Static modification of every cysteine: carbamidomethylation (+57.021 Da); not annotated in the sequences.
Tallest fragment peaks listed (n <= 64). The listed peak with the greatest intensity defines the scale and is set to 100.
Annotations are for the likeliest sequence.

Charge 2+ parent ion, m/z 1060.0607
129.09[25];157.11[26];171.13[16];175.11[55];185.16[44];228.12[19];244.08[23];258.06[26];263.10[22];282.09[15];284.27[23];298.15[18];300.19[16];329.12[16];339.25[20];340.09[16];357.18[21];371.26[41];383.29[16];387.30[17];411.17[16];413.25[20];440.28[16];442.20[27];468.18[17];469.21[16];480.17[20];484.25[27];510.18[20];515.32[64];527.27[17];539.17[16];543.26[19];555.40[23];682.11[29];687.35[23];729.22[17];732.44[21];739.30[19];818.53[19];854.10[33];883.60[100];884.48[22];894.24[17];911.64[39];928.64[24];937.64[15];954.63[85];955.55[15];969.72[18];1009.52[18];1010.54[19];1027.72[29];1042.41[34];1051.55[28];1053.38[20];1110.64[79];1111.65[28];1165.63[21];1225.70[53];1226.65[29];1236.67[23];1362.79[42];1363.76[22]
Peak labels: y(1)-H2O or a(2) at 157.11, y(1) at 175.11, b(2) at 185.16, b(3) at 298.15, y(3) at 387.30, b(4) at 413.25, b(5) at 484.25, y(4) at 515.32, a(6) or y(10)++ at 527.27, b(6) at 555.40, y(13)++ at 682.11, y(6) at 687.35, y(14)++ at 732.44, y(16)++ at 818.53, y(17)++ at 854.10, y(8) at 883.60, y(8) isotope at 884.48, y(18)++ at 911.64, y(9)-NH3 at 937.64, y(9) at 954.63, y(9) isotope at 955.55, b(10) at 1009.52, y(11) at 1110.64, y(11) isotope at 1111.65, b(12) at 1165.63, y(12) at 1225.70, y(12) isotope at 1226.65, b(13) at 1236.67, y(13) at 1362.79, y(13) isotope at 1363.76
Rank 1: ALIDAATTHDGVAPVGDQVLR
Reliability: very high, 99%
Modifications: none
Chemical formula: C91H151N27O31
Share of listed intensity explained: 59%
Bond coverage: 15 of 20
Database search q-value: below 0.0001
Organism: Mycolicibacterium smegmatis
Stretches of unproven order: A1-L2, G11-V12, P14-V15, G16-D17, V19-L20

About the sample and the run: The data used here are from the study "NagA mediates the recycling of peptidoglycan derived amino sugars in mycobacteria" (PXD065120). Source species: Mycolicibacterium smegmatis. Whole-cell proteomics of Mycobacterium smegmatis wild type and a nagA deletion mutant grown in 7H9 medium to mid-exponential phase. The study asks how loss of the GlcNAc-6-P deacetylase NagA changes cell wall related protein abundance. Conditions of this sample: material: whole cells; medium: Middlebrook 7H9; time: mid-exponential phase (OD600 0.8); genotype: wild type. The digestion used trypsin. Mass spectrometer used: Orbitrap Fusion. Low-resolution MS/MS; allow 0.5 m/z on fragment masses.